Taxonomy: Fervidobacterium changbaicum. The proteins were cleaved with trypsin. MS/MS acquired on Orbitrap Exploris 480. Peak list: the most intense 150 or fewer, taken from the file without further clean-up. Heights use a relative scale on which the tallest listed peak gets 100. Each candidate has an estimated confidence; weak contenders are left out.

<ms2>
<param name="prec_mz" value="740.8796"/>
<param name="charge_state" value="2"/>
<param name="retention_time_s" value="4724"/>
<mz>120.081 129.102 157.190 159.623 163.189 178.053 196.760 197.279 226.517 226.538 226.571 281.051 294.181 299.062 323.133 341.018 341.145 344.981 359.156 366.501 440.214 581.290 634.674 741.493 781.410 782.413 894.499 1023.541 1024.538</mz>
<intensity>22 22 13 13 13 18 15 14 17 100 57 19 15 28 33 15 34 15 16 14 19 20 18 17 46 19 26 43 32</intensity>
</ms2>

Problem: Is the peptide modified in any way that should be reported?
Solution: No reportable modification.

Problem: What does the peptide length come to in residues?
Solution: Peptide length = 13 residues.

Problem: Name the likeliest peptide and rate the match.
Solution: ETQVEISLTDAFK (firm, 99%)

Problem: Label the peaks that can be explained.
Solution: y2 (294.181), y5 (581.290), y7 (781.410), y8 (894.499), y9 (1023.541), b3 (359.156), y1-H2O (129.102), b3-H2O (341.145), b4-H2O (440.214), imm(F) (120.081), y7 isotope (782.413), y9 isotope (1024.538)

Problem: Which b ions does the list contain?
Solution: b3.

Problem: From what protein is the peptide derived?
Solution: Phosphate propanoyltransferase (CBS1_05515, A0ABX5QRX8), residues 73 to 85.

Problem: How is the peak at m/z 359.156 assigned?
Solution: You are looking at b3 at m/z 359.156, which corresponds to the first 3 residues (ETQ), charge 1+.